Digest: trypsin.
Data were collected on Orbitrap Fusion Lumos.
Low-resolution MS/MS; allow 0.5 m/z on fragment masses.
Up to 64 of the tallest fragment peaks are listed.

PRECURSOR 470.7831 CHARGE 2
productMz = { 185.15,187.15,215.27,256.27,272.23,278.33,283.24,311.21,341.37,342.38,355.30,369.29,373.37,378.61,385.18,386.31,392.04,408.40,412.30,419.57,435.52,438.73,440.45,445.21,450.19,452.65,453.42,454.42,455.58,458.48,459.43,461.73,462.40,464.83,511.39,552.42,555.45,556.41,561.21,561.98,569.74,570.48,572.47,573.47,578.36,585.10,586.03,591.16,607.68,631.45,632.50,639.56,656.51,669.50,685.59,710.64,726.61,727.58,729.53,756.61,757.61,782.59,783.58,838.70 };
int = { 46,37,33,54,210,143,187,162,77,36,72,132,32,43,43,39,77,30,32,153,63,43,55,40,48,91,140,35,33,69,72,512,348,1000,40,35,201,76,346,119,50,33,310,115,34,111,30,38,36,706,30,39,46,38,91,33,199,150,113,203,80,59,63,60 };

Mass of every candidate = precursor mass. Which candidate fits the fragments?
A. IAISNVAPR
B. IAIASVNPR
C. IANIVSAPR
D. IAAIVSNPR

The peptide is IAAIVSNPR (D).

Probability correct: 0.95
Fragment annotation: {"parent-H2O++": 461.73, "y5": 572.47, "y2": 272.23, "y7": 756.61, "b6": 555.45, "b4 or y3-NH3": 369.29, "y5 iso1": 573.47, "y6": 685.59, "y7 iso1": 757.61, "b6 iso1": 556.41, "b3": 256.27, "b2": 185.15, "b7": 669.50}